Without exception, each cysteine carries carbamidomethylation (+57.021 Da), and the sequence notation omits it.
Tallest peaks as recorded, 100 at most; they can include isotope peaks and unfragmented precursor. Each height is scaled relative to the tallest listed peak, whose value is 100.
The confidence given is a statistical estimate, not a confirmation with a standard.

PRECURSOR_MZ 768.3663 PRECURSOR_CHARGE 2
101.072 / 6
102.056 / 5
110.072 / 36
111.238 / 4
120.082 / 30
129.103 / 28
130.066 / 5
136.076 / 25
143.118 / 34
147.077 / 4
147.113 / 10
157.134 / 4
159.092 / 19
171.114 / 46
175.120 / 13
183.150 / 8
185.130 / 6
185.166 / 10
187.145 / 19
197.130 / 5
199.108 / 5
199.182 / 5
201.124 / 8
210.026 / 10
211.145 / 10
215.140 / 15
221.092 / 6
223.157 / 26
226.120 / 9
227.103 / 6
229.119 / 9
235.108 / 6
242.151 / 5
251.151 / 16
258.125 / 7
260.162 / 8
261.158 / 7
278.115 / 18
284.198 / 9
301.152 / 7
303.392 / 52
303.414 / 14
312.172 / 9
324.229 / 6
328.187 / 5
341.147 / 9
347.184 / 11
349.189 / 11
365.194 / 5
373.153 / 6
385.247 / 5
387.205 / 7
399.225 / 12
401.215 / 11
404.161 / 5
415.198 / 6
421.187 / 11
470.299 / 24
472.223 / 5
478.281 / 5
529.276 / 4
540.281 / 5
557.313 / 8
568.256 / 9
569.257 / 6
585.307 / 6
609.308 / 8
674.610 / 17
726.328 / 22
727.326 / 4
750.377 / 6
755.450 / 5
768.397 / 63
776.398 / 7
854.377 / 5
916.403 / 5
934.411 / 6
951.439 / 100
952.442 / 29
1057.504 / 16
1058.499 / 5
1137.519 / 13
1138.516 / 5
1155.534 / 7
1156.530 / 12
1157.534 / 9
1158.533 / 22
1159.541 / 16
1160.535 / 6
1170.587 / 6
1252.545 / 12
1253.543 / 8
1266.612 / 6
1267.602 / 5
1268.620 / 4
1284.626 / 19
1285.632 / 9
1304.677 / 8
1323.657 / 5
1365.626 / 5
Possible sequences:
- AVLDWPQGTFCNK [90%]
Chemical formula: C69H102N18O20S | Calculated mass: 1534.7238 Da | Precursor mass error: -3.8 ppm | Intensity explained: 37% | Cleavages seen: 9 of 12 | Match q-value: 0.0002 | Source protein: Electron transfer flavoprotein subunit beta (Etfb, Q8MR58) | Position in protein: 139-151 | Species: Drosophila melanogaster
Peak identities: 147.113: y1, 261.158: y2, 421.187: y3, 568.256: y4, 726.328: y6, 951.439: y8, 1137.519: y9, 1252.545: y10, 1365.626: y11, 171.114: b2, 284.198: b3, 399.225: b4, 585.307: b5, 129.103: y1-H2O, 404.161: y3-NH3, 934.411: y8-NH3, 143.118: a2, 557.313: a5, 328.187: int VLD, 415.198: int LDW, 101.072: imm(Q), 120.082: imm(F), 159.092: imm(W), 569.257: y4 M+1, 727.326: y6 M+1, 952.442: y8 M+1, 1138.516: y9 M+1, 1253.543: y10 M+1

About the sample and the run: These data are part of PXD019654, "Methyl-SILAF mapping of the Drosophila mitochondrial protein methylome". Material from Drosophila melanogaster was analysed. Protease: trypsin. Method used for fragmentation: HCD.